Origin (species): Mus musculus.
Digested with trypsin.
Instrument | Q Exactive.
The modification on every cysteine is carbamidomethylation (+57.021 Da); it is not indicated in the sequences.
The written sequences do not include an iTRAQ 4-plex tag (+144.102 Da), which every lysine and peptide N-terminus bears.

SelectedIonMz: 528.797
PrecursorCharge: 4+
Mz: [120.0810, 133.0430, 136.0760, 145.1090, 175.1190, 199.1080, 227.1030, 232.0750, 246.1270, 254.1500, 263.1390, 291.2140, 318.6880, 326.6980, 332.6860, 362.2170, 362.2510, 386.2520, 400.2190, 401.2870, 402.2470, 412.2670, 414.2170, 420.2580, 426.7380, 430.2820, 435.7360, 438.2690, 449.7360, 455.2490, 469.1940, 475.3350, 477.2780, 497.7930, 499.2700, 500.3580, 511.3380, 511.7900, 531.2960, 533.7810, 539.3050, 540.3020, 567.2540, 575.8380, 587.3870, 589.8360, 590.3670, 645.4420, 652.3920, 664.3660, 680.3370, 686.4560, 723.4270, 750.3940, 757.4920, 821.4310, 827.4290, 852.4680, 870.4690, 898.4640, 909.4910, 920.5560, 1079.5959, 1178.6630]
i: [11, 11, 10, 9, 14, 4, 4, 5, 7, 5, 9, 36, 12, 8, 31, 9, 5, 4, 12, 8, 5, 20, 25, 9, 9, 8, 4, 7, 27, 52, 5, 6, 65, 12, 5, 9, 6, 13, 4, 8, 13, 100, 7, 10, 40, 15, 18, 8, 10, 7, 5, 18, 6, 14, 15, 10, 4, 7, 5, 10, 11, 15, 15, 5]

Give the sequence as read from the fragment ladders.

The neutral mass of the precursor (m/z 528.797, 4+) is 2111.159 Da.

y series, C-terminal residue first, counted from water plus a proton (19.018):
y1 291.2140: +272.1962 = K(+144.10)
y2 420.2580: +129.0440 = E
y3 477.2780: +57.0200 = G
y4 590.3670: +113.0890 = L/I
y5 750.3940: +160.0270 = C(+57.02)
y6 821.4310: +71.0370 = A
Interval from the last y ion to the full peptide (MH+): 1290.74 = a gap, not read here

With a proton (1.007) as the starting point, the b ladder from the N-terminus reads:
b 539.3050: +538.2977 = a gap, not read here
b 652.3920: +113.0870 = L/I
b 723.4270: +71.0350 = A
b 852.4680: +129.0410 = E
b 909.4910: +57.0230 = G
b 1079.5959: +170.1049 = a mass that would fit A + V, or G + L/I
b 1178.6630: +99.0671 = V

The complement of y 821.4310 lies 113.08 from b 1178.6630: L/I

Partial sequence: [gap 538.2977]LAEG[gap 170.1049]VLACLGEK. Any L could be I.

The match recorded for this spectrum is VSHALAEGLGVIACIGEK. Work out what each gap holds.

The gap of 538.2977 is [iTRAQ4plex]-VSHA, calculated 538.299.
The gap of 170.1049 is LG, calculated 170.106.
Its calculated mass is 2111.165 Da, and the precursor gives 2111.159.

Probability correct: 0.99
Assignments:
133.0430,C(cam) immonium
145.1090,tag ion
232.0750,internal AC
291.2140,y1
326.6980,b5^2
362.2170,b6^2
402.2470,y2-H2O
420.2580,y2
426.7380,b7^2
455.2490,b8^2
477.2780,y3
511.7900,b9^2
531.2960,b10-H2O^2
539.3050,b4
540.3020,b10^2
589.8360,b11^2
590.3670,y4
652.3920,b5
723.4270,b6
750.3940,y5
821.4310,y6
852.4680,b7
909.4910,b8
1079.5959,b10
1178.6630,b11